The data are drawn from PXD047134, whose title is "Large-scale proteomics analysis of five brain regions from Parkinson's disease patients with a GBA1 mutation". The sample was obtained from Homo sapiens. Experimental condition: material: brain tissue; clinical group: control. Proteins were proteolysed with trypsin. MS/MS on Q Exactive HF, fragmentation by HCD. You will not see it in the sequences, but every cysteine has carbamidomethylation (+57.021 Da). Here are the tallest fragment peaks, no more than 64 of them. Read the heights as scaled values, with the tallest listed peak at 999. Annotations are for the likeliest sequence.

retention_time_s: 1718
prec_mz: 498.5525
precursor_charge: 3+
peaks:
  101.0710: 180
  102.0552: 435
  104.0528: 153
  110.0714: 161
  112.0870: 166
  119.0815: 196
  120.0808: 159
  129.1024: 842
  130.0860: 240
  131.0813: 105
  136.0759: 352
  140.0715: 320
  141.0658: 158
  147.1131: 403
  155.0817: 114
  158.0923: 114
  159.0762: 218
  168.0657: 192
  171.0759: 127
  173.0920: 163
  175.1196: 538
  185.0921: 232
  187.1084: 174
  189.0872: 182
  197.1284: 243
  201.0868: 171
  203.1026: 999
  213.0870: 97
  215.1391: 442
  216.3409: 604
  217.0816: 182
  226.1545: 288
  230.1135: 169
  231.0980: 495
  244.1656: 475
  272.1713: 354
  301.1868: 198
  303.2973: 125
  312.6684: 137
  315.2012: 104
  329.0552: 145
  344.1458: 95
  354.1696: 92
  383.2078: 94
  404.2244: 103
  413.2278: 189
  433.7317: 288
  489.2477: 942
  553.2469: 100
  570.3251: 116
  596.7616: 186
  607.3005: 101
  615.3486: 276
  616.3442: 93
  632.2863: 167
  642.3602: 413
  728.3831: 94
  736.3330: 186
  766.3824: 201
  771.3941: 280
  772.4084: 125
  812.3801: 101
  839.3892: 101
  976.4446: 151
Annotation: y1 at 147.1131, y2 at 244.1656, y3 at 315.2012, y6 at 615.3486, y9 at 976.4446, y10++ at 553.2469, y11++ at 596.7616, y12++ at 632.2863, b2 at 231.0980, y1-H2O at 129.1024, y1-NH3 at 130.0860, y2-H2O at 226.1545, y7-H2O at 728.3831, b2-H2O at 213.0870, a2 at 203.1026, E immonium at 102.0552, M immonium at 104.0528
Sequence: TEASEDDMGDKAPK - almost certain
Molecular formula: C59H96N16O27S
Calculated monoisotopic mass: 1492.6352 Da
Mass error: +0.3 ppm
Explained intensity: 35%
Species: Homo sapiens
Precursor neutral mass: 1492.636 Da